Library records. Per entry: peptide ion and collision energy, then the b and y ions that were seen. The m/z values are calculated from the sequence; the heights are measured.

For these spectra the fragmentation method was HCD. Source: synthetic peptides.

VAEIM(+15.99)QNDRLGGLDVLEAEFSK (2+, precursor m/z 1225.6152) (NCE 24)
(234.145,0.262) = y2
(300.155,0.182) = b3
(381.213,0.936) = y3
(510.256,0.497) = y4
(581.293,0.908) = y5
(710.336,0.415) = y6
(764.875,0.149) = b14(2+)
(814.409,0.155) = b15(2+)
(823.420,0.292) = y7
(917.403,0.646) = b8
(922.488,1.000) = y8
(935.472,0.329) = b17(2+)
(970.991,0.160) = b18(2+)
(1035.512,0.397) = b19(2+)
(1037.515,0.216) = y9
(1076.041,0.261) = y19(2+)
(1109.046,0.309) = b20(2+)
(1140.562,0.314) = y20(2+)
(1152.562,0.291) = b21(2+)
(1186.589,0.371) = b10
(1264.642,0.245) = y12
(1413.715,0.163) = b13
(1528.742,0.668) = b14
(1533.827,0.586) = y14
(1627.811,0.274) = b15
(1740.895,0.201) = b16
(1869.938,0.273) = b17
(1940.975,0.215) = b18

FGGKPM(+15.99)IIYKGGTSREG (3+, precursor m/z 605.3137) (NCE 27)
(205.097,0.066) = b2
(374.197,0.025) = b7(2+)
(390.214,0.043) = b4
(396.204,0.105) = y8(2+)
(430.739,0.035) = b8(2+)
(477.736,0.088) = y9(2+)
(604.828,1.000) = b11(2+)
(606.284,0.093) = y6
(634.302,0.042) = b6
(663.306,0.580) = y7
(712.864,0.707) = y13(2+)
(747.386,0.128) = b7
(791.401,0.127) = y8
(805.422,0.092) = y15(2+)
(805.430,0.092) = b15(2+)
(833.933,0.125) = y16(2+)
(860.470,0.144) = b8
(954.464,0.150) = y9
(1023.533,0.096) = b9

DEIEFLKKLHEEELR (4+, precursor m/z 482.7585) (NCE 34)
(175.119,0.270) = y1
(245.077,0.745) = b2
(288.203,0.538) = y2
(338.169,0.009) = y5(2+)
(351.861,0.005) = y8(3+)
(358.161,0.024) = b3
(394.559,0.036) = y9(3+)
(406.698,0.321) = y6(2+)
(417.246,0.149) = y3
(432.254,0.122) = y10(3+)
(463.241,0.150) = y7(2+)
(481.277,0.785) = y11(3+)
(487.203,0.008) = b4
(524.291,0.741) = y12(3+)
(527.288,0.370) = y8(2+)
(546.288,0.218) = y4
(561.986,1.000) = y13(3+)
(591.336,0.547) = y9(2+)
(605.000,0.051) = y14(3+)
(647.878,0.349) = y10(2+)
(675.331,0.292) = y5
(721.412,0.560) = y11(2+)
(785.933,0.316) = y12(2+)
(812.390,0.178) = y6
(925.474,0.132) = y7
(1053.569,0.077) = y8
(1181.664,0.007) = y9

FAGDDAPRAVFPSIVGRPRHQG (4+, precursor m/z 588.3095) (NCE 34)
(204.098,0.008) = y2
(219.113,0.096) = b2
(341.157,0.028) = y3
(391.161,0.007) = b4
(510.297,0.008) = y9(2+)
(592.004,0.033) = y16(3+)
(594.311,0.035) = y5
(602.339,0.037) = y11(2+)
(615.683,0.273) = y17(3+)
(654.026,0.227) = y18(3+)
(675.873,0.019) = y12(2+)
(692.368,0.044) = y19(3+)
(711.375,1.000) = y20(3+)
(725.407,0.025) = y13(2+)
(735.054,0.709) = y21(3+)
(760.926,0.034) = y14(2+)
(1000.485,0.014) = b10

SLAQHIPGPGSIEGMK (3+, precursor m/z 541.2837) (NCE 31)
(147.113,0.151) = y1
(201.123,0.377) = b2
(335.175,0.039) = y3
(409.707,0.231) = y8(2+)
(438.218,0.021) = y9(2+)
(451.248,0.040) = b9(2+)
(464.217,0.065) = y4
(486.745,0.119) = y10(2+)
(537.278,0.173) = b5
(577.301,0.037) = y5
(611.816,0.025) = y12(2+)
(650.362,0.221) = b6
(664.333,0.079) = y6
(711.364,0.171) = y14(2+)
(721.355,0.230) = y7
(804.436,0.093) = b8
(818.408,0.169) = y8
(875.429,0.185) = y9
(972.482,1.000) = y10
(1085.566,0.065) = y11

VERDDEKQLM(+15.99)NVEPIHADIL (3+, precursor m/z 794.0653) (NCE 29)
(132.102,0.072) = y1
(229.118,0.120) = b2
(245.186,0.142) = y2
(385.219,0.074) = b3
(431.250,0.032) = y4
(436.709,0.038) = b7(2+)
(500.246,0.101) = b4
(500.738,0.443) = b8(2+)
(557.280,0.499) = b9(2+)
(568.309,0.435) = y5
(615.273,0.484) = b5
(630.798,0.300) = b10(2+)
(687.820,0.290) = b11(2+)
(737.354,0.356) = b12(2+)
(744.316,0.413) = b6
(778.446,0.398) = y7
(801.875,0.640) = b13(2+)
(850.401,0.254) = b14(2+)
(872.411,0.530) = b7
(906.943,1.000) = b15(2+)
(975.473,0.152) = b16(2+)
(1000.469,0.226) = b8
(1006.557,0.088) = y9
(1010.991,0.041) = b17(2+)
(1068.505,0.155) = b18(2+)
(1113.553,0.129) = b9
(1120.600,0.183) = y10
(1267.635,0.076) = y11
(1374.632,0.027) = b11
(1380.719,0.034) = y12
(1602.743,0.037) = b13